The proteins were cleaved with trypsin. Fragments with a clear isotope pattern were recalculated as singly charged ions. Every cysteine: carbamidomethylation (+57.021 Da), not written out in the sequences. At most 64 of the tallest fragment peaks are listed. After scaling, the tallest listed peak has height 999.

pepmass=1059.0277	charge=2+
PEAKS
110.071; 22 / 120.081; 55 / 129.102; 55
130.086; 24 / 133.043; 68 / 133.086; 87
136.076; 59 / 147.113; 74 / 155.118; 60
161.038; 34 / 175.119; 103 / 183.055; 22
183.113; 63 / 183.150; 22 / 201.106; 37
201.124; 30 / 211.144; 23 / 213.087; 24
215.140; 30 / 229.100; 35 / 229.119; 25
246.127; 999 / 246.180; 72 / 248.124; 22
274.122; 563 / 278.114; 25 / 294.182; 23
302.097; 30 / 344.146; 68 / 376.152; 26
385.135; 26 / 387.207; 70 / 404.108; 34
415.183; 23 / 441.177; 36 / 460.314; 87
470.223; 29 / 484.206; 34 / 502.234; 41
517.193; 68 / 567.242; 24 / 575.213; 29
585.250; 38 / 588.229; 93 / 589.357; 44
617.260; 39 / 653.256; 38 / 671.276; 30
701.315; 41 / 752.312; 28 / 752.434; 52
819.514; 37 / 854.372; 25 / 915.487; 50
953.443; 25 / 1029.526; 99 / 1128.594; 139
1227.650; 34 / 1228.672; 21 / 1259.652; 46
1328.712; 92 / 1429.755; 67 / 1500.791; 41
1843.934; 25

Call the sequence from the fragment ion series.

The neutral mass of the precursor (m/z 1059.0277, 2+) is 2116.041 Da.

y ladder from the C-terminus, baseline water + proton = 19.018:
y1 147.113: +128.095 = K
y2 246.180: +99.067 = V
y4 460.314: +214.134 = a gap, perhaps L/I + T
y5 589.357: +129.043 = E
y7 915.487: +326.130 = possibly Y + Y
y8 1029.526: +114.039 = N
y9 1128.594: +99.068 = V
y11 1328.712: +200.118 = a gap, perhaps L/I + S, or T + V
y12 1429.755: +101.043 = T
y13 1500.791: +71.036 = A
y(n) 1843.934: +343.143 = a stretch of undetermined residues
What is left from the last y ion to MH+: 273.11 = a gap, perhaps C(+57.02) + L/I, or S + W

b ions in order from the N-terminus, measured from a proton (1.007):
b2 274.122: +273.115 = a gap, perhaps C(+57.02) + L/I, or S + W
b3 387.207: +113.085 = L/I
b4 502.234: +115.027 = D
b5 617.260: +115.026 = D

Reading, N- to C-terminus: {273.115}LDDAT{200.118}VN{326.130}E{214.134}VK (unresolved stretches are given as masses). Read L as L or I.

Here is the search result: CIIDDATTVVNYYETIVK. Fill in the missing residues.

C(+57.02)I weighs 273.115, for the gap of 273.115.
TV weighs 200.116, for the gap of 200.118.
YY weighs 326.127, for the gap of 326.130.
TI weighs 214.132, for the gap of 214.134.
Its calculated mass is 2116.040 Da, and the precursor gives 2116.041.

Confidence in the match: very strong
Fragment assignments: 246.127 -> a2, 274.122 -> b2, 1128.594 -> y9, 1029.526 -> y8, 1328.712 -> y11, 460.314 -> y4, 147.113 -> y1, 246.180 -> y2, 387.207 -> b3, 344.146 -> IDD internal, 133.043 -> a1, 1429.755 -> y12, 183.113 -> TV-H2O internal, 136.076 -> immonium Y, 129.102 -> y1-H2O, 915.487 -> y7, 589.357 -> y5, 502.234 -> b4, 1500.791 -> y13, 617.260 -> b5, 441.177 -> NYY internal, 215.140 -> TI internal, 201.124 -> TV internal, 302.097 -> DDA internal, 278.114 -> NY internal, 1843.934 -> y16, 229.119 -> ID internal, 130.086 -> y1-NH3, 415.183 -> IDDA internal